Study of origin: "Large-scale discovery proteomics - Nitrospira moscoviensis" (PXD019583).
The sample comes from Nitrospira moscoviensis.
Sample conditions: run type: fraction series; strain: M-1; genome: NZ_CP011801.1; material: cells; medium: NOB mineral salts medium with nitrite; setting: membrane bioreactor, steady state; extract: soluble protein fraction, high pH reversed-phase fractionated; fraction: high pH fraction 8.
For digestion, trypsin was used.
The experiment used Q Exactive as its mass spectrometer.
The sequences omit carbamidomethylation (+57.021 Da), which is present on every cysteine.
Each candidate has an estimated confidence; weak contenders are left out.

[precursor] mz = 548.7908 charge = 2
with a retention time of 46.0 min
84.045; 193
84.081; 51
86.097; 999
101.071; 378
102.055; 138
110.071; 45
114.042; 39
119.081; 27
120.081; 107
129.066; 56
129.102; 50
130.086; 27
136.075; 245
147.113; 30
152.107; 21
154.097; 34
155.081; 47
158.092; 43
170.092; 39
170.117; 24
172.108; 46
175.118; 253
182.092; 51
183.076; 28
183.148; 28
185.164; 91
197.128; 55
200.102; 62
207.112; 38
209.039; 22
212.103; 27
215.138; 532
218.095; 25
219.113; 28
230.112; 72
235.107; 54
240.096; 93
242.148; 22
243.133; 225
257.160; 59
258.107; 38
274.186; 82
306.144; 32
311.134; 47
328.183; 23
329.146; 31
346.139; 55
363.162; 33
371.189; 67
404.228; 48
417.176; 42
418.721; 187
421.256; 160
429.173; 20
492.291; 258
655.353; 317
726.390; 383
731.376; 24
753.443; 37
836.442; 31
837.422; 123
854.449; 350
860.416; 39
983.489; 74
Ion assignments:
m/z 175.118: y1 +R
m/z 274.186: y2 +V
m/z 421.256: y3 +F
m/z 492.291: y4 +A
m/z 655.353: y5 +Y
m/z 328.183: y5(2+)
m/z 726.390: y6 +A
m/z 854.449: y7 +Q
m/z 983.489: y8 +E
m/z 243.133: b2 +LE
m/z 371.189: b3 +Q
m/z 158.092: y1-NH3
m/z 257.160: y2-NH3
m/z 404.228: y3-NH3
m/z 837.422: y7-NH3
m/z 215.138: a2
m/z 172.108: int QA-CO
m/z 200.102: int QA
m/z 207.112: int AY-CO
m/z 219.113: int AF
m/z 230.112: int EQ-CO
m/z 235.107: int AY
m/z 240.096: int EQ-H2O
m/z 258.107: int EQ
m/z 306.144: int AYA
m/z 311.134: int EQA-H2O
m/z 329.146: int EQA
m/z 363.162: int QAY
m/z 84.045: Imm-E-H2O
m/z 86.097: Imm-L/I
m/z 101.071: Imm-Q
m/z 102.055: Imm-E
m/z 120.081: Imm-F
m/z 136.075: Imm-Y
Likeliest peptide: LEQAYAFVR
Posterior probability: 0.99
Other candidates: n/a
Elemental formula: C51H77N13O14
Precursor error: -3.9 ppm
Cleavages seen: 8 of 8
Precursor neutral mass: 1095.567 Da